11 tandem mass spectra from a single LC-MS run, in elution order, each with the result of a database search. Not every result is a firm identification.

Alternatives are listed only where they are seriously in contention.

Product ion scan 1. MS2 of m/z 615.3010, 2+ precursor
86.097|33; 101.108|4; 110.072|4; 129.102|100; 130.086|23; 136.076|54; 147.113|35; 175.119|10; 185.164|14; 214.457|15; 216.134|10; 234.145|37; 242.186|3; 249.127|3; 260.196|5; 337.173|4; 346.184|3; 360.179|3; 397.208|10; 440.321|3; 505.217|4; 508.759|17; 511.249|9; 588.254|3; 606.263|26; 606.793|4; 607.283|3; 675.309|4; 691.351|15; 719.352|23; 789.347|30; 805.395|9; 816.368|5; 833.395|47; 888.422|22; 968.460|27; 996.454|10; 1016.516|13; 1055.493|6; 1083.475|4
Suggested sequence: no confident match
Several fragments fit a peptide of similar m/z: VLKVNQENER [z=2] - y1 175.119, b4 440.321, y5 675.309, y6 789.347, y7 888.422, y8 1016.516

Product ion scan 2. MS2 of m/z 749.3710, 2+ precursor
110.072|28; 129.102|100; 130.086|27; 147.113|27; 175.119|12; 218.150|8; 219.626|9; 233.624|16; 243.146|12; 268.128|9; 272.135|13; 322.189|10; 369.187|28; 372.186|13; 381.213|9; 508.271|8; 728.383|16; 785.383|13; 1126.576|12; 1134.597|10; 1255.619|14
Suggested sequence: unidentified

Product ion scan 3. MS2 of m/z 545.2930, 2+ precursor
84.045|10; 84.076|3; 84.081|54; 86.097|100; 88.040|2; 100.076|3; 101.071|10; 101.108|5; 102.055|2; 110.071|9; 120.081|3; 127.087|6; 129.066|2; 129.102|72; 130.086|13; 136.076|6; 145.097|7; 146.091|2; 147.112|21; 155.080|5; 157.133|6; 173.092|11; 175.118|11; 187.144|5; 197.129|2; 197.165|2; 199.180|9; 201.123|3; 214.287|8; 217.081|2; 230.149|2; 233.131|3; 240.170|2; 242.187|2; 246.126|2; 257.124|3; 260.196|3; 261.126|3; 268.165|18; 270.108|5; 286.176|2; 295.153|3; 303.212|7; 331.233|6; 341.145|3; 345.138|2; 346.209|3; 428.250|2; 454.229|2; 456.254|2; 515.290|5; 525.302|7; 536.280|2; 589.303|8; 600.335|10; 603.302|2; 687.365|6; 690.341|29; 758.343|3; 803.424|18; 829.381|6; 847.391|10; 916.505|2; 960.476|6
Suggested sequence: unidentified

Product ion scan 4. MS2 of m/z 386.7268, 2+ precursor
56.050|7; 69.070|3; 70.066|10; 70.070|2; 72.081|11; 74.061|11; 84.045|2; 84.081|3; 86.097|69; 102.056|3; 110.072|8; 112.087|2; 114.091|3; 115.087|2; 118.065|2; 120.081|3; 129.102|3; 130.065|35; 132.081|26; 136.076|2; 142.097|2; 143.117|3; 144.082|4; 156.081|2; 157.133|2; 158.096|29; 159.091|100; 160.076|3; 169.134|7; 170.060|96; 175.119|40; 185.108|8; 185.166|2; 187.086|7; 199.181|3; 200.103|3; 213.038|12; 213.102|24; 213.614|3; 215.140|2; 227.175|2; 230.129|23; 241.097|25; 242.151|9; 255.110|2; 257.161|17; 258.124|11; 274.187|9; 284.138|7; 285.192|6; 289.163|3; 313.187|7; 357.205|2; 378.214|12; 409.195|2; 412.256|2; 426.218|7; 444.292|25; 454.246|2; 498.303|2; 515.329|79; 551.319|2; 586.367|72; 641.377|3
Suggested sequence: WAAGIVR
Conf.: strong, 85%
Not ruled out: anything else (very weak, 15%)
Chemical formula: C36H57N11O8 | Intensity explained: 55% | Taxon: Dreissena polymorpha | Stretches of unproven order: G4-I5
Explained peaks:
* 175.119 = y1
* 274.187 = y2
* 444.292 = y4
* 515.329 = y5
* 586.367 = y6
* 258.124 = b2
* 257.161 = y2-NH3
* 498.303 = y5-NH3
* 230.129 = a2
* 378.214 = p-NH3^2
* 200.103 = int(AAG)
* 242.151 = int(AGI)
* 313.187 = int(AAGI)
* 72.081 = immonium V
* 86.097 = immonium L/I
* 112.087 = immonium R-NH3
* 159.091 = immonium W

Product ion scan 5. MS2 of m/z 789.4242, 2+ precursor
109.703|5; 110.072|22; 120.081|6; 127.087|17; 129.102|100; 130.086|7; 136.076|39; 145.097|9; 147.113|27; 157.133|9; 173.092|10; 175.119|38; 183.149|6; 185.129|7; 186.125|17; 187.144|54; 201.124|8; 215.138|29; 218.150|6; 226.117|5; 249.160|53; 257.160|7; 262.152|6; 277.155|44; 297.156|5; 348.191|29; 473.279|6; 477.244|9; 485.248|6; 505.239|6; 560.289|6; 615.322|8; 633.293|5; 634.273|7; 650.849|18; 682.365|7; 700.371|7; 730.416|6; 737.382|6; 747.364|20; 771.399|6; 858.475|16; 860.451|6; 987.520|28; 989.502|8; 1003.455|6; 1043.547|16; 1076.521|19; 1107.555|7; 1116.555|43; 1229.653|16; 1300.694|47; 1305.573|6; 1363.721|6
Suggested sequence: YIALEEQEKNALR as its M+1 isotope
Conf.: strong, 90%
Not ruled out: none
Chemical formula: C69H113N19O23 | Intensity explained: 45% | Stretches of unproven order: Y1-I2, E8-K9, N10-L12
Explained peaks:
* 175.119 = y1
* 473.279 = y4
* 730.416 = y6
* 858.475 = y7
* 987.520 = y8
* 1116.555 = y9
* 1229.653 = y10
* 615.322 = y10^2
* 1300.694 = y11
* 650.849 = y11^2
* 277.155 = b2
* 348.191 = b3
* 249.160 = a2
* 157.133 = int(IA-CO)
* 185.129 = int(IA)
* 136.076 = immonium Y

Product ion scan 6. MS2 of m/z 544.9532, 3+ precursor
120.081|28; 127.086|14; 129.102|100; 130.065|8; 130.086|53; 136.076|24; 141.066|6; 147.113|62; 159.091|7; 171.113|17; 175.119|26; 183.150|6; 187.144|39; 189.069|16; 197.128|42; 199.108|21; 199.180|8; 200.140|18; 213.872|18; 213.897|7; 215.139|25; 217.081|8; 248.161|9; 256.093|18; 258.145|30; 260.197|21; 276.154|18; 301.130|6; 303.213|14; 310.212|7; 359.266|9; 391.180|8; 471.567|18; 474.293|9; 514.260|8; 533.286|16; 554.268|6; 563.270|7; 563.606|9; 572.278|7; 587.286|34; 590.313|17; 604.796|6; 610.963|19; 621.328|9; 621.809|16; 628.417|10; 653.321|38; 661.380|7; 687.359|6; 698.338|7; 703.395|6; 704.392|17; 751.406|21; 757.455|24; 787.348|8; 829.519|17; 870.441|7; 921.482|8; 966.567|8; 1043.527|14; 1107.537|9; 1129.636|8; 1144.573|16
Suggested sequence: ITLPTGEAM(ox)LAKDEK
Conf.: very strong, 99%
Not ruled out: none
Chemical formula: C70H121N17O25S | Intensity explained: 44% | Taxon: Dreissena polymorpha | Stretches of unproven order: I1-T2, G6-E7, A8-M9, A11-K12
Explained peaks:
* 147.113 = y1
* 276.154 = y2
* 391.180 = y3
* 590.313 = y5
* 703.395 = y6
* 921.482 = y8
* 1107.537 = y10
* 554.268 = y10^2
* 604.796 = y11^2
* 653.321 = y12^2
* 215.139 = b2
* 1043.527 = b10
* 129.102 = y1-H2O
* 130.086 = y1-NH3
* 258.145 = y2-H2O
* 197.128 = b2-H2O
* 310.212 = b3-H2O
* 187.144 = a2
Another precursor seems to contribute: MGSEVYHNLKDVIK [z=3] - b2 189.069, y2 260.197, y3 359.266, y4 474.293, y8 966.567, y9 1129.636

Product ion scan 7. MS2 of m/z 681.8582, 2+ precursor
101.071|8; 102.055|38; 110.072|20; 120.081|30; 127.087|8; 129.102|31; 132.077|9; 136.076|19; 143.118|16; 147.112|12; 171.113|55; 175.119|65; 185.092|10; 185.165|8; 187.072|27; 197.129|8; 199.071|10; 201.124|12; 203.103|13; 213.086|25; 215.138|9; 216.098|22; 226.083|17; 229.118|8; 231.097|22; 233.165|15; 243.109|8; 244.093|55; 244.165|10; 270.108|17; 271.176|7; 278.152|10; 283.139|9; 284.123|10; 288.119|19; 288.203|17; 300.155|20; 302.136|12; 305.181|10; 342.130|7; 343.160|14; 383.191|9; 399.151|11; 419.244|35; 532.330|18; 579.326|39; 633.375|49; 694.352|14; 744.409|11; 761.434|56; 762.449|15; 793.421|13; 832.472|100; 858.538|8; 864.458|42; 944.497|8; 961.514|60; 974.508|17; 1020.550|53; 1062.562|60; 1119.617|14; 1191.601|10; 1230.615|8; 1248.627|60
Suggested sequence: NEVGVAVDGALYR
Conf.: strong, 90%
Not ruled out: none
Chemical formula: C59H95N17O20 | Intensity explained: 28% | Taxon: Dreissena polymorpha | Stretches of unproven order: N1-E2, G4-V5, G9-Y12
Explained peaks:
* 175.119 = y1
* 579.326 = y5
* 694.352 = y6
* 793.421 = y7
* 864.458 = y8
* 1020.550 = y10
* 1119.617 = y11
* 244.093 = b2
* 343.160 = b3
* 226.083 = b2-H2O
* 216.098 = a2
* 102.055 = immonium E
* 136.076 = immonium Y
Another precursor seems to contribute: IGETEAQTIMLR [z=2] - b2 171.113, y2 288.203, b3 300.155, y3 419.244, y4 532.330, y5 633.375, y6 761.434, y7 832.472, y8 961.514, y9 1062.562, y10 1191.601, y11 1248.627

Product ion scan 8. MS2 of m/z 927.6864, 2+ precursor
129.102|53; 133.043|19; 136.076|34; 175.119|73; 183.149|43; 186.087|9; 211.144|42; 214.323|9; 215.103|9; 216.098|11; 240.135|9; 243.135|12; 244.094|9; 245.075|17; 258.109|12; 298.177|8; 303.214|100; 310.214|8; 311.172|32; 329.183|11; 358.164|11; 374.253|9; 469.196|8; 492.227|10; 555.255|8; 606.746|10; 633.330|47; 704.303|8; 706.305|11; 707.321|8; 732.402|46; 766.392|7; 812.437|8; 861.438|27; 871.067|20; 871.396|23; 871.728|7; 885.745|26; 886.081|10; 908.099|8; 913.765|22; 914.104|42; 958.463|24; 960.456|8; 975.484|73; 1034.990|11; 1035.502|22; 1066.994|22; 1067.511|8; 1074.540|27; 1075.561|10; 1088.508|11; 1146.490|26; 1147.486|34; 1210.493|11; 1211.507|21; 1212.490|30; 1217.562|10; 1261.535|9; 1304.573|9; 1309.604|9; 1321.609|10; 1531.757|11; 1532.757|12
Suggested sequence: no peptide assigned

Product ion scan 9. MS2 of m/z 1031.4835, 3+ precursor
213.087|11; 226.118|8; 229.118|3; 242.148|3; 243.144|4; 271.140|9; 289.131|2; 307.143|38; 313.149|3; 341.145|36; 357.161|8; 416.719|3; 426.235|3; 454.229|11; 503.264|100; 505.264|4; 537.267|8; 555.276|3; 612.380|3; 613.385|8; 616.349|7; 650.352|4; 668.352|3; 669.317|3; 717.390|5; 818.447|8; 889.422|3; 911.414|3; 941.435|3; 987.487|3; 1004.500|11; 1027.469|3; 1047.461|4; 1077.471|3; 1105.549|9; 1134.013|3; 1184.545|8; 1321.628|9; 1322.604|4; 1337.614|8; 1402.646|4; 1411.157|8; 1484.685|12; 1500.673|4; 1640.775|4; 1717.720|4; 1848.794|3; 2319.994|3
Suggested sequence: unknown

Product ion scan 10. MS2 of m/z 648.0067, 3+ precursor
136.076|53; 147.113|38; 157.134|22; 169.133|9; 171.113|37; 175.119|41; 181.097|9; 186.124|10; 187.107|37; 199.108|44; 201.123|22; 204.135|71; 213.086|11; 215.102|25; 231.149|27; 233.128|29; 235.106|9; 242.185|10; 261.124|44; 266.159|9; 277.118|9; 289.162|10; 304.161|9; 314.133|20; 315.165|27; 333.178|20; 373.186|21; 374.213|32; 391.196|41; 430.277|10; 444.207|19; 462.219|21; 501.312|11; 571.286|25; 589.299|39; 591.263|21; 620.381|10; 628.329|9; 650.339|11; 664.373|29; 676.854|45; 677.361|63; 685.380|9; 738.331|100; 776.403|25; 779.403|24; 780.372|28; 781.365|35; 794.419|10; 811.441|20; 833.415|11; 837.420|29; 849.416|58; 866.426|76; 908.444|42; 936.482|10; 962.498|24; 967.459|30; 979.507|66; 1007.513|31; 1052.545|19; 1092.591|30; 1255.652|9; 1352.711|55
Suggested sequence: not identified

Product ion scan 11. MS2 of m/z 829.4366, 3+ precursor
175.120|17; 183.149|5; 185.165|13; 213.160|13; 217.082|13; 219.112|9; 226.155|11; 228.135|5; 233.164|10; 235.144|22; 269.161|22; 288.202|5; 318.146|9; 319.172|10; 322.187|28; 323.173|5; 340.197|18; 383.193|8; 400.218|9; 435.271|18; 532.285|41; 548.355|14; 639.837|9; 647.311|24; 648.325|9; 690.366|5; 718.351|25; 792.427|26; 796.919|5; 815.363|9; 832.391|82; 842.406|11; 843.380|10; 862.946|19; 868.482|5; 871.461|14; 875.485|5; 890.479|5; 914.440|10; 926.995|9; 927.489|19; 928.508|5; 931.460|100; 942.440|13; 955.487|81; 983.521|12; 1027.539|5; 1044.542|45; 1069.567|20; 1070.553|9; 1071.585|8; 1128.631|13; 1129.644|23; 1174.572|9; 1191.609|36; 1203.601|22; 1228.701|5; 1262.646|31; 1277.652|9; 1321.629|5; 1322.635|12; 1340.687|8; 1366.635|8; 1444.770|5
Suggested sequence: unknown

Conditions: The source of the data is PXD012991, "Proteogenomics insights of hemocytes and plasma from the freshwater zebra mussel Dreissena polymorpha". Taxonomy: Dreissena polymorpha. Proteolysis was carried out with trypsin. The instrument used was Q Exactive.